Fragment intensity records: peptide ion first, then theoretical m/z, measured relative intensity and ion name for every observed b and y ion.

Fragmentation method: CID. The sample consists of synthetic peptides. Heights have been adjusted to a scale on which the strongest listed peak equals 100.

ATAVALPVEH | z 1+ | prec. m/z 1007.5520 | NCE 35
(384.19 1) y3
(414.23 2) b5
(481.24 100) y4
(527.32 11) b6
(594.32 14) y5
(624.37 2) b7
(665.36 15) y6
(723.44 6) b8
(764.43 5) y7
(835.47 7) y8
(852.48 14) b9
(936.51 3) y9

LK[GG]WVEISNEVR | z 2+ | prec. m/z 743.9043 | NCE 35
(274.19 6) y2
(356.23 20) b2
(403.23 3) y3
(517.27 8) y4
(542.31 26) b3
(542.79 6) b8++
(604.30 42) y5
(607.31 1) b9++
(641.38 24) b4
(656.85 1) b10++
(687.36 22) y10++
(717.39 27) y6
(770.42 12) b5
(846.43 49) y7
(883.50 22) b6
(945.50 41) y8
(970.54 6) b7
(1084.58 2) b8
(1131.58 100) y9
(1213.62 6) b9
(1312.69 5) b10

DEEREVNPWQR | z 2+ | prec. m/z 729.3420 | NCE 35
(530.22 3) b4
(542.79 28) y8++
(586.31 20) y4
(607.31 94) y9++
(642.29 3) b10++
(659.26 4) b5
(671.83 100) y10++
(700.35 12) y5
(758.33 4) b6
(799.42 10) y6
(872.37 19) b7
(928.46 10) y7
(1155.51 4) b9
(1283.57 8) b10

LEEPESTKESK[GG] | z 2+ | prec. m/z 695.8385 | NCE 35
(243.13 22) b2
(261.16 7) y1
(348.19 9) y2
(353.69 1) y5++
(372.18 25) b3
(477.23 2) y3
(510.25 43) y8++
(565.76 77) b10++
(574.78 20) y9++
(598.27 5) b5
(605.33 11) y4
(639.30 26) y10++
(685.30 2) b6
(706.37 8) y5
(786.35 4) b7
(793.41 16) y6
(914.45 3) b8
(922.45 5) y7
(1019.50 100) y8
(1043.49 8) b9
(1130.52 11) b10
(1148.54 10) y9

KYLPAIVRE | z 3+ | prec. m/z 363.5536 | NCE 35
(148.06 4) y1
(202.12 11) y3++
(251.65 19) b4++
(258.66 35) y4++
(287.17 14) b5++
(304.16 10) y2
(342.71 4) y6++
(343.72 32) b6++
(393.25 8) b7++
(403.23 100) y3
(405.25 9) b3
(471.30 10) b8++
(480.78 2) y8++
(502.30 7) b4
(516.31 33) y4
(573.34 72) b5
(587.35 4) y5
(686.42 8) b6

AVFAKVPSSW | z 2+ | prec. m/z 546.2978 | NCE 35
(171.11 10) b2
(205.10 6) y1
(292.13 3) y2
(318.18 11) b3
(379.16 2) y3
(389.22 11) b4
(461.25 100) y8++
(476.21 39) y4
(510.78 2) y9++
(517.31 12) b5
(575.28 14) y5
(616.38 37) b6
(703.38 17) y6
(713.43 2) b7
(774.41 21) y7
(800.47 3) b8
(887.50 12) b9
(921.48 68) y8

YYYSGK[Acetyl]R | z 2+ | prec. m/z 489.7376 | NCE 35
(175.12 3) y1
(327.13 43) b2
(402.25 10) y3
(402.68 2) b6++
(408.21 1) y6++
(577.23 3) b4
(634.25 2) b5
(652.34 100) y5
(804.36 2) b6
(815.40 4) y6

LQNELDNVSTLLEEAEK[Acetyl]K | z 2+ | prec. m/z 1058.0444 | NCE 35
(317.22 4) y2
(356.19 1) b3
(446.26 4) y3
(485.24 5) b4
(517.30 12) y4
(551.80 3) y9++
(598.32 5) b5
(646.34 16) y5
(713.35 7) b6
(775.38 33) y6
(815.93 2) y14++
(827.39 4) b7
(880.45 1) y15++
(888.47 41) y7
(926.46 24) b8
(937.47 10) y16++
(1001.55 25) y8
(1013.49 7) b9
(1102.60 20) y9
(1114.54 5) b10
(1189.63 100) y10
(1227.62 9) b11
(1288.70 17) y11
(1340.71 10) b12
(1402.74 23) y12
(1469.75 6) b13
(1517.77 25) y13
(1598.79 4) b14
(1630.85 9) y14
(1669.83 4) b15
(1759.90 3) y15
(1798.87 2) b16
(1873.94 3) y16
(1968.98 2) b17

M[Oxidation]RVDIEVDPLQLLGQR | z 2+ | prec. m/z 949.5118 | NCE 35
(518.24 6) b4
(760.37 3) b6
(859.43 1) b7
(924.56 100) y8
(974.46 45) b8
(1039.59 3) y9
(1138.66 5) y10
(1267.70 3) y11
(1380.78 13) y12
(1595.85 1) b14

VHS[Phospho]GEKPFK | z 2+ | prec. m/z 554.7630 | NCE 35
(237.13 100) b2
(260.17 2) y4++
(294.18 5) y2
(353.20 1) y6++
(359.65 3) b6++
(391.23 50) y3
(404.13 11) b3
(408.18 7) b7++
(436.70 2) y7++
(461.15 25) b4
(519.33 39) y4
(590.20 32) b5
(648.37 3) y5
(705.39 35) y6
(718.29 33) b6
(872.39 62) y7
(962.41 14) b8